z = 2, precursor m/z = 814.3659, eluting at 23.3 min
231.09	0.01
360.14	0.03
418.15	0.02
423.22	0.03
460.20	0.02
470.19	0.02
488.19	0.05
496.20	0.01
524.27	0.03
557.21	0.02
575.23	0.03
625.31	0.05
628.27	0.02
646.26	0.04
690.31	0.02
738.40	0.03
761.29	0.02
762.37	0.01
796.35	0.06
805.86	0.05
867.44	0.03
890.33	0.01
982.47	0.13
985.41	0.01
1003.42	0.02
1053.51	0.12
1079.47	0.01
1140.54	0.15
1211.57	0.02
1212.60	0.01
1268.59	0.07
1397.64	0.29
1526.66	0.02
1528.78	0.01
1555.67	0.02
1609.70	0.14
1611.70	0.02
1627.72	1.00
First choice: TEEGASADEITTFEK (prob. 0.99)
Chemical formula: C68H106N16O30
Share of listed intensity explained: 87%
Bonds covered: 12 of 14
Taxon: Periconia digitata
Termini: one end was not made by the enzyme
Fragment annotation:
231.09	0.01 b2
360.14	0.03 b3
418.15	0.02 none
423.22	0.03 y3
460.20	0.02 none
470.19	0.02 b5-H2O
488.19	0.05 b5
496.20	0.01 none
524.27	0.03 y4
557.21	0.02 b6-H2O
575.23	0.03 b6
625.31	0.05 y5
628.27	0.02 b7-H2O
646.26	0.04 b7
690.31	0.02 y13-H2O^2+
738.40	0.03 y6
761.29	0.02 b8
762.37	0.01 none
796.35	0.06 none
805.86	0.05 parent-NH3^2+
867.44	0.03 y7
890.33	0.01 b9
982.47	0.13 y8
985.41	0.01 b10-H2O
1003.42	0.02 b10
1053.51	0.12 y9
1079.47	0.01 none
1140.54	0.15 y10
1211.57	0.02 y11
1212.60	0.01 none
1268.59	0.07 y12
1397.64	0.29 y13
1526.66	0.02 y14
1528.78	0.01 none
1555.67	0.02 none
1609.70	0.14 none
1611.70	0.02 none
1627.72	1.00 parent

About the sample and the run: In terms of species, the sample is from Periconia digitata. Cleavage enzyme: trypsin. MS instrument: timsTOF Pro.